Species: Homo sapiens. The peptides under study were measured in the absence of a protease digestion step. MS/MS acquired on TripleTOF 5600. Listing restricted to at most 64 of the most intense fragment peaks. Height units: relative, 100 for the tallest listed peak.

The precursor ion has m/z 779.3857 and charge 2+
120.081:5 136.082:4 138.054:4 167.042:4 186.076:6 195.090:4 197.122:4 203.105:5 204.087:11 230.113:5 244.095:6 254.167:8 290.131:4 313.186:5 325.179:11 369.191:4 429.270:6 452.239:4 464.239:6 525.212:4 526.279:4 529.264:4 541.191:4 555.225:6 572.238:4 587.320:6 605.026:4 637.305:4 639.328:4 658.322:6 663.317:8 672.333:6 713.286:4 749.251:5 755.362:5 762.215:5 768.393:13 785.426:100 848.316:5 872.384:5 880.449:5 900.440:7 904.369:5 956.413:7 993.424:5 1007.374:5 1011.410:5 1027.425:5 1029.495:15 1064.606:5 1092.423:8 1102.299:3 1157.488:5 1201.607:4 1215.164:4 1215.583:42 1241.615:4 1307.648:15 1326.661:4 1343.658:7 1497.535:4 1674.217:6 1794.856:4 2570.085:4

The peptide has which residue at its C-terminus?
Residue: leucine or isoleucine (L/I).

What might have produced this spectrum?
ITQWEDPRSQGQL - 0.99

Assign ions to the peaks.
785.426 [y7], 900.440 [y8], 1029.495 [y9], 1215.583 [y10], 1343.658 [y11], 672.333 [y11++], 658.322 [b5], 1241.615 [b10], 768.393 [y7-NH3], 663.317 [y11-H2O++], 230.113 [internal TQ], 369.191 [internal DPR], 526.279 [internal PRSQG]

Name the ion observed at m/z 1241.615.
That peak, m/z 1241.615, is b10: the first 10 residues (ITQWEDPRSQ), charge 1+.

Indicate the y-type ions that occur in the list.
y7, y8, y9, y10 and y11.

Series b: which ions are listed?
b5 and b10.